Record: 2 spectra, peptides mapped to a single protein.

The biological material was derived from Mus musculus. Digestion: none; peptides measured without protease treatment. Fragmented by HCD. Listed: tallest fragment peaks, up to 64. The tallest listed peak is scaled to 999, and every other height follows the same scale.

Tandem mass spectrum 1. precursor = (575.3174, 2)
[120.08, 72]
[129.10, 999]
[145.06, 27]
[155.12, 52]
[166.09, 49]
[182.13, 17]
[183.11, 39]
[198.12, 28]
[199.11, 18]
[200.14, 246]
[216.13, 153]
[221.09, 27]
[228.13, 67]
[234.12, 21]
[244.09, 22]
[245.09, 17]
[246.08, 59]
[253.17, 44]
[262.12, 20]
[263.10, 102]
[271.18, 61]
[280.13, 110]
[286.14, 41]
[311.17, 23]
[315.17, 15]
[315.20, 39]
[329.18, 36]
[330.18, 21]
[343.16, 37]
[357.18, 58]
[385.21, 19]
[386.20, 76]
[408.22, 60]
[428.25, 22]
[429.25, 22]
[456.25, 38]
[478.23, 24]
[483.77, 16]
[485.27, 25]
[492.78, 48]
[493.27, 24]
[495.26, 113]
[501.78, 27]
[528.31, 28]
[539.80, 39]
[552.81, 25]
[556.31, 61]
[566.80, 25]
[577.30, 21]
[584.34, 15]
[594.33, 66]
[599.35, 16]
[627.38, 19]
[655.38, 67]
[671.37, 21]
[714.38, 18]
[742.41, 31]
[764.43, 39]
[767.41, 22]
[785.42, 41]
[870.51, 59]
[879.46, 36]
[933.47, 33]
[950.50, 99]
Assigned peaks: 200.14 b2, 216.13 internal-SK, 495.26 y4, 280.13 y2, 263.10 y2-NH3, 950.50 y9, 386.20 b4, 120.08 imm. F, 655.38 b7, 594.33 y5, 271.18 b3, 556.31 b6, 408.22 y3, 870.51 b9, 357.18 internal-ADGI, 166.09 y1, 492.78 b10^2, 253.17 b3-H2O, 286.14 internal-DGI, 315.20 internal-VSK, 764.43 y7, 183.11 b2-NH3, 539.80 y10^2, 879.46 y8, 933.47 y9-NH3, 742.41 b8, 528.31 a6, 198.12 internal-SK-H2O, 566.80 p-NH3^2, 478.23 y4-NH3, 429.25 internal-VSKN, 244.09 internal-ADG, 577.30 y5-NH3, 330.18 internal-SKN, 262.12 y2-H2O, 627.38 a7, 385.21 internal-DGIV, 182.13 b2-H2O, 483.77 b10-H2O^2, 315.17 internal-KAD
Top candidate: AKADGIVSKNF [99%]

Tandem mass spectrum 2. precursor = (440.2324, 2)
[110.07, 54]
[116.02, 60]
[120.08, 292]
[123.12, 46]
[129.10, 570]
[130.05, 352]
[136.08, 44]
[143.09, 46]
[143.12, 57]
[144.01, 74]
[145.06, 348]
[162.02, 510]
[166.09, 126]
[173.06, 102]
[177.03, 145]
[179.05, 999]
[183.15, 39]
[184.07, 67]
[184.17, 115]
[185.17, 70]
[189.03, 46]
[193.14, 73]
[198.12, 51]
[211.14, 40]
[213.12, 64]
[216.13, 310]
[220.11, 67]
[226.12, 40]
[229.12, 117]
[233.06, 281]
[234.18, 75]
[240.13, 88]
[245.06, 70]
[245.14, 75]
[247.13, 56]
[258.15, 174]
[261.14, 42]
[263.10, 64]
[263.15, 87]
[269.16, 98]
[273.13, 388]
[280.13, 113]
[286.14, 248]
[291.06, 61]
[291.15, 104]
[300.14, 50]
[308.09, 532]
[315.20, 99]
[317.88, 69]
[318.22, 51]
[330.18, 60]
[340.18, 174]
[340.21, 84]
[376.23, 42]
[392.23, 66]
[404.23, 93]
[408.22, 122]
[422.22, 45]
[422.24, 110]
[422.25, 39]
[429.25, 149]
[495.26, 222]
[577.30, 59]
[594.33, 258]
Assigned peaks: 145.06 a2, 120.08 imm. F, 594.33 y5, 286.14 b3, 495.26 y4, 258.15 a3, 429.25 internal-VSKN, 166.09 y1, 408.22 y3, 280.13 y2, 173.06 b2, 315.20 internal-VSK, 263.10 y2-NH3, 330.18 internal-SKN, 577.30 y5-NH3
Top candidate: DGIVSKNF [99%]

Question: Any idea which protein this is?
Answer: Small ribosomal subunit protein eS21 (Rps21, Q9CQR2).

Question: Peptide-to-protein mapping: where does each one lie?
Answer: AKADGIVSKNF (73-83), DGIVSKNF (76-83).

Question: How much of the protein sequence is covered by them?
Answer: 11 of 83 residues; coverage 13%.